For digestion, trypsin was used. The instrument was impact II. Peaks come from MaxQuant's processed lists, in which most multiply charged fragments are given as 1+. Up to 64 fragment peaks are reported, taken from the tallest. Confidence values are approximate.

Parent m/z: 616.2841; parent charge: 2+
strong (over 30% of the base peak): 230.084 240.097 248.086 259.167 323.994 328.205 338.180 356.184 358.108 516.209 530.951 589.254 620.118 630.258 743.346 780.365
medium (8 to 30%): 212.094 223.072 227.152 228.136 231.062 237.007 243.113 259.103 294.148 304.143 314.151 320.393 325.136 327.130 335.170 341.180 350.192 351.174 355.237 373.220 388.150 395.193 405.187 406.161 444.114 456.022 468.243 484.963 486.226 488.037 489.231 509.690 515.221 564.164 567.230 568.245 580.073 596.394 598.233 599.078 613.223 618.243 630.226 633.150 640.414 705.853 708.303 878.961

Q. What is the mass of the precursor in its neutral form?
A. It comes to 1230.554 Da, via (m/z − 1.00728) × 2.

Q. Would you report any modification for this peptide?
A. Yes (cyclisation to pyroglutamate on the N-terminus).

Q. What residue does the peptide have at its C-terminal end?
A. That is aspartate (D).

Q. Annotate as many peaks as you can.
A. 248.086 y2 +ND; 489.231 y4 +QI; 259.103 b2 +[Gln->pyro-Glu]-QF; 388.150 b3 +E; 516.209 b4 +Q; 630.258 b5 +N; 743.346 b6 +L; 231.062 y2-NH3; 613.223 b5-NH3

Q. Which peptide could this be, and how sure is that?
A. [Gln->pyro-Glu]-QFEQNLQIND
Confidence: very strong, 99%

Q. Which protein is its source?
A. Protein SLF1 (SLF1, Q12034), residues 438 to 447.

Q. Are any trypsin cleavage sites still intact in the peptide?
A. Missed cleavages: none.

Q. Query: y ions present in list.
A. y2 and y4.

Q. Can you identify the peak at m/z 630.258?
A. The annotation at m/z 630.258 is b5, which stands for the first 5 residues (QFEQN), charge 1+.